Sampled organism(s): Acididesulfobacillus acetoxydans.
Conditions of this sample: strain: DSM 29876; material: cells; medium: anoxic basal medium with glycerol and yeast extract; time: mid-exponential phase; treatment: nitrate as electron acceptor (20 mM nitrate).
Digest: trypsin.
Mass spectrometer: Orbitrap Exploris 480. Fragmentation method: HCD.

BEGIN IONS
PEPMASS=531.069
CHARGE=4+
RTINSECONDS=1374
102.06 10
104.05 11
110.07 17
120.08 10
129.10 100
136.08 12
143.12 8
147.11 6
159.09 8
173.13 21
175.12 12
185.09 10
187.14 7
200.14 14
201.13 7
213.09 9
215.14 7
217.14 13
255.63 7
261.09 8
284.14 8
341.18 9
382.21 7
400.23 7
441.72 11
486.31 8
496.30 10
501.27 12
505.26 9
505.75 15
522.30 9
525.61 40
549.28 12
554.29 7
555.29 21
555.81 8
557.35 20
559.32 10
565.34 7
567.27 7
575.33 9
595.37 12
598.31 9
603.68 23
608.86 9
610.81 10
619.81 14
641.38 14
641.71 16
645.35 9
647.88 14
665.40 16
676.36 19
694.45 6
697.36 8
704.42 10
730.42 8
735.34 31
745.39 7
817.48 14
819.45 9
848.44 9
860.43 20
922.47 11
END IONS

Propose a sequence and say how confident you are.
AKIDASKLELTEKVVHIAR
Reliability: 99%

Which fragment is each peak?
175.12	y1
496.30	y4
595.37	y5
694.45	y6
647.88	y11++
704.42	y12++
565.34	y15+++
603.68	y16+++
641.38	y17+++
200.14	b2
102.06	Imm-E
110.07	Imm-H

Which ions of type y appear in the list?
y1, y4, y5, y6, y11, y12, y15, y16 and y17.

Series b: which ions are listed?
b2.

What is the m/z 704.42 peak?
It is y12++ at m/z 704.42: the last 12 residues (LELTEKVVHIAR), charge 2+.

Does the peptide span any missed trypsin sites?
Yes, 3; the enzyme did not cut after K2, K7 and K13.